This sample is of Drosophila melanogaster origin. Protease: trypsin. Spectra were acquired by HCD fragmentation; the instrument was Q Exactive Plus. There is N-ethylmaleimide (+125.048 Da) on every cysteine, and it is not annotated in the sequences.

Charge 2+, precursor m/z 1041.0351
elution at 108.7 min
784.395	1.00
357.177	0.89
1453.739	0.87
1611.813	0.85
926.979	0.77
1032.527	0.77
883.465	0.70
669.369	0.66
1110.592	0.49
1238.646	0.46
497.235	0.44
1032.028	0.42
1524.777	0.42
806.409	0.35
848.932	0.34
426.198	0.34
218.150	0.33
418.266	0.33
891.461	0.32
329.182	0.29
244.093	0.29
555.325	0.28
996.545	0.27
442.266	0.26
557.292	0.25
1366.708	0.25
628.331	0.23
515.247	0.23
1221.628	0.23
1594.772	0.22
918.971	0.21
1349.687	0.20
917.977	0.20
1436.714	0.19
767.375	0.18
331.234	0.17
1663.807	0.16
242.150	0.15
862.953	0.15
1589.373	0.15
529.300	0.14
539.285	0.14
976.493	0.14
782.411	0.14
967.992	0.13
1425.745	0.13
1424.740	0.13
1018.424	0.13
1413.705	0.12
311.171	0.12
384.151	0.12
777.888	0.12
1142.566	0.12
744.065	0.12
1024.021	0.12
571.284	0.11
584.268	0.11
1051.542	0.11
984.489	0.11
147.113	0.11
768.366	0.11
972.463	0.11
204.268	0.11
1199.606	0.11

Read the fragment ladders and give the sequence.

Precursor neutral mass is 2080.056 Da (m/z 1041.0351, charge state 2+).

y ions: C-terminus first, starting mass water plus a proton (19.018):
y1 147.113: +128.095 = K
y2 218.150: +71.037 = A
y3 331.234: +113.084 = L/I
y4 418.266: +87.032 = S
y5 555.325: +137.059 = H
y6 669.369: +114.044 = N
y7 784.395: +115.026 = D
y8 883.465: +99.070 = V
y9 996.545: +113.080 = L/I
y10 1110.592: +114.047 = N
y11 1238.646: +128.054 = Q
y12 1366.708: +128.062 = Q
y13 1453.739: +87.031 = S
y14 1524.777: +71.038 = A
y15 1611.813: +87.036 = S
Final y -> MH+: 469.25 = residues left unassigned

b ions in order from the N-terminus, measured from a proton (1.007):
b? 357.177: +356.170 = maybe C(+125.05) + K; order not shown
b? 557.292: +200.115 = maybe L/I + S, or T + V; order not shown
b? 628.331: +71.039 = A
b? 1663.807: +1035.476 = residues left unassigned

Given the precursor mass, the b ion at 357.177 and the y ion at 1611.813 break bonds that are 113.08 apart: L/I

The steps fix [gap 356.170]LSASQQNLVDNHSLAK, where a mass stands for residues that they leave open. L = Leu or Ile.

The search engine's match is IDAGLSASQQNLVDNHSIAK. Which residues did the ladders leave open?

356.170 = IDAG (calculated 356.170)
The peptide's calculated mass is 2080.055 Da.

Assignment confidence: 99%
Peak assignments: y1 147.113; y2 218.150; int(AGL) 242.150; int(DAG) 244.093; a4 329.182; y3 331.234; b4 357.177; y4 418.266; a6 529.300; b6-H2O 539.285; y5 555.325; b6 557.292; b7 628.331; y6 669.369; y7-NH3 767.375; y7 784.395; y15++ 806.409; y16++ 862.953; y8 883.465; y17++ 891.461; y18-H2O++ 917.977; y18++ 926.979; y19++ 984.489; y9 996.545; parent-H2O++ 1032.028; parent-NH3++ 1032.527; y10 1110.592; y11-NH3 1221.628; y11 1238.646; y12-NH3 1349.687; y12 1366.708; y13-NH3 1436.714; y13 1453.739; y14 1524.777; y15-NH3 1594.772; y15 1611.813; b16 1663.807